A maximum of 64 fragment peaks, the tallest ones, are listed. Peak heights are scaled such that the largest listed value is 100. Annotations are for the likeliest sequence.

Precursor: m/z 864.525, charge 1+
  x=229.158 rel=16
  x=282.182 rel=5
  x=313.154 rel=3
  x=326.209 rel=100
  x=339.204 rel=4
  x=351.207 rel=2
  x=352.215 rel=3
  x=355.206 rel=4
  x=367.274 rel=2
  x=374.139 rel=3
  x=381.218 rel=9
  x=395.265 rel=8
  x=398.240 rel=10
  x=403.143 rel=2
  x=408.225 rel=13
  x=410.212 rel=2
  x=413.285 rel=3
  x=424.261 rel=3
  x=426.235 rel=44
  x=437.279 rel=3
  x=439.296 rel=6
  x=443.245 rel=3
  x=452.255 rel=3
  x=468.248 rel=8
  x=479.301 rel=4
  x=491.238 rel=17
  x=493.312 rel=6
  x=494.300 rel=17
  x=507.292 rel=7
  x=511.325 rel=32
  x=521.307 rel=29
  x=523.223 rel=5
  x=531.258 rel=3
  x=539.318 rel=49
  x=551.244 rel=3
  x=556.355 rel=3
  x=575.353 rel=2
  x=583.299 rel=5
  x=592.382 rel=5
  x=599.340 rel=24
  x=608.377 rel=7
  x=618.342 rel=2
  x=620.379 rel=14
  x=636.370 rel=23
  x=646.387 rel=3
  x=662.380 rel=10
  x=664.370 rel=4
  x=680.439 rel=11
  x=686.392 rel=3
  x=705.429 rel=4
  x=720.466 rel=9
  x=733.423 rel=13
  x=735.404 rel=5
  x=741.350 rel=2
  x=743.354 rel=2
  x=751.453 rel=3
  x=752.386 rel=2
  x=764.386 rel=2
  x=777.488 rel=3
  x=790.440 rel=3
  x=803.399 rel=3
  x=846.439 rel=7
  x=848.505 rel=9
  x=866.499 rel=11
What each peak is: 229.158 (y(2) +PL), 326.209 (y(3) +P), 439.296 (y(4) +L), 720.466 (y(7) +PAL), 313.154 (b(4)), 426.235 (b(5) +L), 539.318 (b(6) +L), 636.370 (b(7) +P), 733.423 (b(8) +P), 408.225 (b(5)-H2O), 521.307 (b(6)-H2O), 398.240 (a(5)), 511.325 (a(6)), 608.377 (a(7)), 705.429 (a(8)), 282.182 (internal PAL), 395.265 (internal PALL)
Peptide: GSPALLPPL
Probability correct: 70%
Close rivals: TPNLLPPL (confidence 15%); PGSLALPLP (confidence 5%)
Different peptides fit this precursor.
Measured neutral mass: 863.518 Da

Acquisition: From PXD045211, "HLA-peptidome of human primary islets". Origin (species): Homo sapiens. The sample: material: pancreatic islets; clinical group: non-diabetic donor; treatment: none (untreated); extract: HLA class I-bound peptides (W6/32 immunoprecipitation). Peptides analyzed as is, no protease digest. Analysis was carried out on timsTOF SCP.